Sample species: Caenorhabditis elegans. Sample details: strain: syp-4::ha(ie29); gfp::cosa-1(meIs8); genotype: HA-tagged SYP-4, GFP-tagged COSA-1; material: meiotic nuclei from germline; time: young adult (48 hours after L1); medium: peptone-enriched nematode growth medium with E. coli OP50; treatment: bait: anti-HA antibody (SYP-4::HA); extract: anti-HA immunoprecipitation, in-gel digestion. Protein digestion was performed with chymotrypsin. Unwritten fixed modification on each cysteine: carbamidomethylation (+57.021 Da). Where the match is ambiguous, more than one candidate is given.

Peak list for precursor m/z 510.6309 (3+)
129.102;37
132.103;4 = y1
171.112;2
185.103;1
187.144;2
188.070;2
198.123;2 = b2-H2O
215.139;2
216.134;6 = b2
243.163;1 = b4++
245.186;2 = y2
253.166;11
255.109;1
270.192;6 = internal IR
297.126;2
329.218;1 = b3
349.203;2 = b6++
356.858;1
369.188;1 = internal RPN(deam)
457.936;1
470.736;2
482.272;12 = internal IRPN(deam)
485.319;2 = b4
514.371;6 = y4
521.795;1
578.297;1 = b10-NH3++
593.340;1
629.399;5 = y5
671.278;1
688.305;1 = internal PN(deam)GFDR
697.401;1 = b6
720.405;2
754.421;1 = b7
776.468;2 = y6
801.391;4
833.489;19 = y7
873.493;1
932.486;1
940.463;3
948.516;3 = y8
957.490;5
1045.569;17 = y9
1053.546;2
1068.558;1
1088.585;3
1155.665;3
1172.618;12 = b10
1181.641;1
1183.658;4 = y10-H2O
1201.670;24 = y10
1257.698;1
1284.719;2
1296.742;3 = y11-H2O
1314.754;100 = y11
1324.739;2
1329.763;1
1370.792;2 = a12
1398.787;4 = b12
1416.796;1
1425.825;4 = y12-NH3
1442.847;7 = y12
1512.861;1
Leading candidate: SKIRPN(deam)GFDRILL
Chance of being right: 99%
Competing matches: -
Elemental formula: C69H116N20O19
Mass error: -1.1 ppm
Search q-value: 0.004
Protein: 26S rRNA (cytosine-C(5))-methyltransferase nsun-1 (nsun-1, Q9TYV5)
Neutral mass: 1528.871 Da
Order not shown by the fragments: none